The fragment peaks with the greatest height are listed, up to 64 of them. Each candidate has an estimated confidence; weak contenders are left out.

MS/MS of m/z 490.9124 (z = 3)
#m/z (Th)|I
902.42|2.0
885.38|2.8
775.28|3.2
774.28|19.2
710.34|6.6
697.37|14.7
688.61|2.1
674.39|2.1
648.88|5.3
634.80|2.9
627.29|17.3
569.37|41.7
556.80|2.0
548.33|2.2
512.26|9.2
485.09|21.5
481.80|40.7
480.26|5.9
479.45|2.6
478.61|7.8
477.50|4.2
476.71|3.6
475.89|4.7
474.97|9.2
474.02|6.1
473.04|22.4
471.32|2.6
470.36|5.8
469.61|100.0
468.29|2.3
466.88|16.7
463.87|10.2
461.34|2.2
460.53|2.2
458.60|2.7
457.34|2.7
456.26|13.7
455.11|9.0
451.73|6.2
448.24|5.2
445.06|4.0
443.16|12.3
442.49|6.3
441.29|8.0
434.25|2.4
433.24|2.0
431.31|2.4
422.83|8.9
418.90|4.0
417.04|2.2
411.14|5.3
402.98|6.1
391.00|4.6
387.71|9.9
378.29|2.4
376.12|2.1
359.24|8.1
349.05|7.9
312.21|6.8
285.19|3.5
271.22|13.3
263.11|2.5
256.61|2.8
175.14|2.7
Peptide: [+229.1629]-EPIQM[+15.9949]DAEHR
Conf.: 0.99
Other possibilities: none close
Modifications: a TMT 6/10/11-plex tag on the N-terminus and oxidation on M5
Formula: C58[13C]4H100N17[15N]O21S
Intensity explained: 39%
Organism: Homo sapiens
Precursor neutral mass: 1469.715 Da
Explained peaks:
y1: 175.14
y2: 312.21
b1: 359.24
y6(2+): 387.71
b5(2+): 422.83
y3: 441.29
y7-NH3(2+) or y7-H2O(2+): 443.16
y7(2+): 451.73
b2: 456.26
b2 iso1: 457.34
b6(2+): 480.26
precursor-H2O(3+): 485.09
y4: 512.26
b3: 569.37
y5: 627.29
b9(2+): 648.88
b4: 697.37
y6: 774.28
y6 iso1: 775.28
y7-NH3: 885.38
y7: 902.42

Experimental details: The material is from Homo sapiens. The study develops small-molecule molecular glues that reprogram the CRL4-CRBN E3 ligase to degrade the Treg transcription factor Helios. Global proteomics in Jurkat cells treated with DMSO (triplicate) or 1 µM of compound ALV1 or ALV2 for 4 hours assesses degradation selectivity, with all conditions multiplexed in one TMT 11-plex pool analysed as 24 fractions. Experimental condition: run type: fraction series; strain: Jurkat; material: cells; health: T-cell acute lymphoblastic leukemia cell line; time: 4 hours; tmt channels: vehicle (DMSO) x3, ALV1 1 µM, ALV2 1 µM; fraction: 4. Enzyme: trypsin. Spectra were recorded on Orbitrap Fusion Lumos using CID fragmentation. Fragment m/z values are accurate only to about 0.5.